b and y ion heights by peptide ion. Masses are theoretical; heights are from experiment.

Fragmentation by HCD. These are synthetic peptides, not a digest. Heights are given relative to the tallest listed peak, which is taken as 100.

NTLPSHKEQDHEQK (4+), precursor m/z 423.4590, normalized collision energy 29
147.113	10	y1
216.098	4	b2
271.140	8	y4++
275.171	10	y2
393.523	10	y9+++
422.534	10	y10+++
454.885	100	y11+++
492.579	7	y12+++
521.252	14	y8++
541.273	8	y4
589.781	21	y9++
633.297	31	y10++
681.823	44	y11++
784.358	3	y6
913.401	8	y7
1041.496	4	y8

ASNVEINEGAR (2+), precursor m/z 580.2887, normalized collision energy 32
159.076	5	b2
175.119	4	y1
246.156	1	y2
273.119	21	b3
303.178	11	y3
372.188	7	b4
432.220	5	y4
444.233	1	y8++
501.230	3	b5
546.263	31	y5
659.347	51	y6
788.390	100	y7
857.400	1	b8
887.458	26	y8
985.458	1	b10
1001.501	9	y9
1088.533	1	y10

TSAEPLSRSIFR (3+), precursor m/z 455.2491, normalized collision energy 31
175.119	12	y1
189.087	13	b2
383.222	4	y6++
488.290	66	y8++
522.303	3	y4
552.812	24	y9++
588.330	100	y10++
631.846	52	y11++

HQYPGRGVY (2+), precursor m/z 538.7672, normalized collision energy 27
182.081	5	y1
266.125	52	b2
324.677	5	y6++
370.185	3	b6++
398.696	1	b7++
429.188	17	b3
448.230	11	b8++
470.238	5	y8++
551.294	2	y5
648.346	49	y6
811.410	100	y7
895.453	2	b8
939.468	51	y8

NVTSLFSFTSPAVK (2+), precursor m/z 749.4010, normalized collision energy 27
147.113	7	y1
214.119	53	b2
246.181	3	y2
315.166	16	b3
317.218	1	y3
402.198	7	b4
414.271	33	y4
492.263	1	y9++
501.303	19	y5
515.282	8	b5
548.805	1	y10++
602.351	19	y6
642.845	3	y12++
662.351	6	b6
749.419	31	y7
836.451	67	y8
896.451	1	b8
983.520	100	y9
1096.604	24	y10
1183.636	42	y11
1284.683	84	y12

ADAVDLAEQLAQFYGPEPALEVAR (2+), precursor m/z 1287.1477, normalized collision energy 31
175.119	12	y1
246.156	11	y2
258.108	13	b3
345.224	11	y3
357.177	3	b4
472.204	9	b5
474.267	12	y4
585.288	11	b6
587.351	9	y5
656.325	19	b7
755.441	60	y7
785.368	12	b8
884.484	3	y8
913.426	20	b9
981.536	40	y9
1026.510	15	b10
1038.558	100	y10
1097.547	4	b11
1201.621	73	y11
1348.690	53	y12
1372.674	3	b13
1476.748	39	y13
1547.785	55	y14
1660.869	18	y15
1788.928	7	y16
1917.970	4	y17
1989.008	4	y18

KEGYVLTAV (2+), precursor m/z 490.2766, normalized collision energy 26
118.086	76	y1
189.123	87	y2
258.145	3	b2
290.171	19	y3
315.166	2	b3
345.695	5	b6++
396.219	15	b7++
403.255	6	y4
478.230	8	b4
577.298	54	b5
690.382	71	b6
791.430	100	b7
862.467	96	b8

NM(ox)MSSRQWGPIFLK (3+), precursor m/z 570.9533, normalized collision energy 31
147.113	36	y1
260.197	20	y2
262.086	22	b2
309.205	4	y5++
407.265	15	y3
616.351	18	y10++
617.402	13	y5
659.867	100	y11++
674.424	21	y6
725.387	88	y12++
798.905	16	y13++
860.503	4	y7

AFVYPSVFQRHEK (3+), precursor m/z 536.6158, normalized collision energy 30
147.113	5	y1
207.111	1	y3++
219.113	36	b2
276.155	2	y2
285.161	1	y4++
318.181	9	b3
413.214	1	y3
472.259	2	y7++
515.775	5	y8++
564.301	100	y9++
569.315	2	y4
645.833	59	y10++
695.367	46	y11++
697.374	2	y5
768.902	3	y12++
844.442	8	y6
943.511	2	y7
1030.543	4	y8
1127.596	11	y9

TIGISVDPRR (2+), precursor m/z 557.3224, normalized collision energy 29
175.119	20	y1
215.139	17	b2
272.160	23	b3
365.204	3	y6++
385.245	8	b4
428.273	100	y3
450.257	28	y8++
506.799	6	y9++
543.300	2	y4
642.368	2	y5
686.372	18	b7
729.400	17	y6
899.506	21	y8
939.526	6	b9

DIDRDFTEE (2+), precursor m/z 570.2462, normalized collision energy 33
148.060	100	y1
229.118	15	b2
277.103	9	y2
344.145	2	b3
378.151	4	y3
432.198	3	b7++
500.246	13	b4
615.273	37	b5
762.342	44	b6
796.347	8	y6
863.389	51	b7
911.374	44	y7
992.432	51	b8

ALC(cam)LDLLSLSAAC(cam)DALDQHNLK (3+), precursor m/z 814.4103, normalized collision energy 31
147.113	37	y1
185.128	73	b2
260.197	20	y2
345.159	100	b3
374.240	34	y3
511.299	85	y4
573.270	29	b5
607.285	24	y10++
639.357	50	y5
642.804	32	y11++
678.322	23	y12++
686.354	23	b6
721.838	62	y13++
754.384	53	y6
778.380	39	y14++
821.896	54	y15++
867.468	36	y7
878.438	54	y16++
934.980	15	y17++
938.505	50	y8
992.494	24	y18++
1049.036	19	y19++
1053.532	38	y9
1129.051	12	y20++
1213.563	65	y10
1284.600	70	y11
1355.637	44	y12
1442.669	76	y13
1555.753	15	y14
1642.785	19	y15

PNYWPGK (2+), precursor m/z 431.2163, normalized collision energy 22
147.113	27	y1
204.134	13	y2
212.103	60	b2
301.187	100	y3
375.166	25	b3
487.266	34	y4
561.246	21	b4
650.330	61	y5
658.298	8	b5
715.320	9	b6
764.373	78	y6

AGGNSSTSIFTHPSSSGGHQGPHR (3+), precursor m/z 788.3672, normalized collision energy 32
129.066	14	b2
175.119	16	y1
186.087	10	b3
300.130	14	b4
312.178	1	y2
366.188	3	y6++
387.162	9	b5
409.231	5	y3
423.210	2	y8++
466.252	16	y4
466.726	2	y9++
474.194	2	b6
510.242	3	y10++
553.758	4	y11++
594.311	11	y5
602.284	57	y12++
629.297	1	b13++
670.814	26	y13++
721.338	23	y14++
731.370	5	y6
788.391	31	y7
794.872	44	y15++
845.413	8	y8
851.414	21	y16++
894.930	38	y17++
932.445	8	y9
945.454	40	y18++
988.970	43	y19++
1019.477	8	y10
1023.474	7	b11
1032.486	30	y20++
1089.507	4	y21++
1106.509	11	y11
1118.018	3	y22++
1146.529	3	y23++
1160.533	2	b12
1203.561	100	y12
1340.620	10	y13
1441.668	6	y14
1588.736	3	y15